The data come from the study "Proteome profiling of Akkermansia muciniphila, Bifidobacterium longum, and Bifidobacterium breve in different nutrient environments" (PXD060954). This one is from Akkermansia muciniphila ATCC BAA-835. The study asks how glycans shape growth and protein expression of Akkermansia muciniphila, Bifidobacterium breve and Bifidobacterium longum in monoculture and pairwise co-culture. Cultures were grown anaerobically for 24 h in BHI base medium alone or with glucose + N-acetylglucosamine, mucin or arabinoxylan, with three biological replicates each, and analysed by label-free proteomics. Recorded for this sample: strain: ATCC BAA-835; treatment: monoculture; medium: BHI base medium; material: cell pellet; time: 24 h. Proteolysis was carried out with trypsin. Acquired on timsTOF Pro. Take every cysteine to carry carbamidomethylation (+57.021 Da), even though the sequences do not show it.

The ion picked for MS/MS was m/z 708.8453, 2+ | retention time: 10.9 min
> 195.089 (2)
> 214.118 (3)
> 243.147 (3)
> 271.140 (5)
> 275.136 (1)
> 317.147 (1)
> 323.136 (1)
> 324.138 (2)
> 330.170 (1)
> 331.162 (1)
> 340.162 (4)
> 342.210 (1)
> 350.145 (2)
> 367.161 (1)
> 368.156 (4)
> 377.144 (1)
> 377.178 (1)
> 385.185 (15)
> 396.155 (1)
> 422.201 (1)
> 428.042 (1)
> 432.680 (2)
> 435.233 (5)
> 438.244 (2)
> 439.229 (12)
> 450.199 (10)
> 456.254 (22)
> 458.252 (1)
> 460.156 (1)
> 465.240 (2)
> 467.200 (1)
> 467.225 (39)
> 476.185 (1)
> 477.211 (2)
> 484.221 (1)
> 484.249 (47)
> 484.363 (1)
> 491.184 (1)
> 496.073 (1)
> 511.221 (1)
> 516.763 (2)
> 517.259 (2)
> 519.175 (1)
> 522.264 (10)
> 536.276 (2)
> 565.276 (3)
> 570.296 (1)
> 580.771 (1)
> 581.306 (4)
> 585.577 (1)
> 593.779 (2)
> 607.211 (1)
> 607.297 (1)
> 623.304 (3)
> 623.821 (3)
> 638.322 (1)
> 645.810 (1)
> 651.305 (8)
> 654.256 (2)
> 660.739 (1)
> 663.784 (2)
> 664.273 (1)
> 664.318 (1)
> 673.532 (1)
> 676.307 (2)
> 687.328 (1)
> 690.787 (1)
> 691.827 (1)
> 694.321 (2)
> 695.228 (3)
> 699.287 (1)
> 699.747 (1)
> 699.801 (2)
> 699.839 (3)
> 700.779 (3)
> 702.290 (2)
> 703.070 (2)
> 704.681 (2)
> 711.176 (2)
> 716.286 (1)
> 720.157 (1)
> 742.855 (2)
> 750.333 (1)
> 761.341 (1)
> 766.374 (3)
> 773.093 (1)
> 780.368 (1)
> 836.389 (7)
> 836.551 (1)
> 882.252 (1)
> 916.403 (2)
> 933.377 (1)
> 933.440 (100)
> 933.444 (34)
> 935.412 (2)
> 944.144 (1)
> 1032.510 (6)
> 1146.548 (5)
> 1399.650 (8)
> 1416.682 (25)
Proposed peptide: GNVNVPGQESPYR
Est. probability: 99%
Formula: C60H93N19O21; Calculated mass: 1415.6793 Da; Precursor error: -2.3 ppm; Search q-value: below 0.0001; Protein: Glutamine--tRNA ligase (glnS, B2UNE7); Protein positions: 136-148; Species: Akkermansia muciniphila; Neutral mass: 1415.676 Da; Order taken from the database: G1-N2, P11-R13
Assigned peaks: 214.118 (NV internal) | 243.147 (a3) | 271.140 (b3) | 368.156 (b4-NH3) | 385.185 (b4) | 435.233 (y3) | 456.254 (a5) | 467.225 (y8²⁺) | 484.249 (b5) | 516.763 (y9²⁺) | 522.264 (y4) | 565.276 (y10-NH3²⁺) | 581.306 (b6) | 623.304 (y11²⁺) | 638.322 (b7) | 651.305 (y5) | 699.839 (parent-H2O²⁺) | 766.374 (b8) | 836.389 (y7) | 916.403 (y8-NH3) | 933.444 (y8) | 1032.510 (y9) | 1146.548 (y10) | 1416.682 (parent)